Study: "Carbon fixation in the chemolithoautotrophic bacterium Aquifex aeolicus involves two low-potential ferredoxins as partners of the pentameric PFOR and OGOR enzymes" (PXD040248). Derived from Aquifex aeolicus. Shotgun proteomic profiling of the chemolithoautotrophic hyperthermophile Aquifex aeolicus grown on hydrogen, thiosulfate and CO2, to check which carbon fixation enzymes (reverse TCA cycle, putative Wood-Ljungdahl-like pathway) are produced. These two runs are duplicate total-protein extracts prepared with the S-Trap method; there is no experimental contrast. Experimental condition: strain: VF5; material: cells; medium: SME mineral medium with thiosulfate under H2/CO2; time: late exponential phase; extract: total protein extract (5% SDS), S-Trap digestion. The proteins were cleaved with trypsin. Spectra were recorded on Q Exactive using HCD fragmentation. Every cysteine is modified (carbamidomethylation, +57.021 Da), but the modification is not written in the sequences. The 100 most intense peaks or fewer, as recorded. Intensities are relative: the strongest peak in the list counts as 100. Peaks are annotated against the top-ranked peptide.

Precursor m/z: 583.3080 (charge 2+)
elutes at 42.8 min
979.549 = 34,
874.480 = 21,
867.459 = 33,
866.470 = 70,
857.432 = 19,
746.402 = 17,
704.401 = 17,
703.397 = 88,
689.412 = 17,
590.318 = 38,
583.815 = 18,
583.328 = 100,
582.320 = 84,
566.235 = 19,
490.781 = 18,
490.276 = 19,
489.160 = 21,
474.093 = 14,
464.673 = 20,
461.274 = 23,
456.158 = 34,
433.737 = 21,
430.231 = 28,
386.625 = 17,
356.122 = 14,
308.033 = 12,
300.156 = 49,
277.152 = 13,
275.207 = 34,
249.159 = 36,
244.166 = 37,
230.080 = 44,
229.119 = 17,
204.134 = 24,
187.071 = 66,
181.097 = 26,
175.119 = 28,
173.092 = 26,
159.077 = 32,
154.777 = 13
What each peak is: 275.207 is y2 +KK, 461.274 is y4 +GE, 590.318 is y5 +E, 703.397 is y6 +L, 866.470 is y7 +Y, 433.737 is y7(2+), 979.549 is y8 +L, 490.276 is y8(2+), 187.071 is b2 +GE, 300.156 is b3 +L, 159.077 is a2, 490.781 is y8(2+) 13C, 704.401 is y6 13C
Peptide matches:
1. GELYLEGEKK 0.99
Modifications: none
Elemental formula: C52H84N12O18
Calculated mass: 1164.6027 Da
Precursor error: -1.0 ppm
Explained intensity: 40%
Bonds covered: 6 of 9
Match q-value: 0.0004
Organism: Aquifex aeolicus
Stretches of unproven order: G1-E2, G7-E8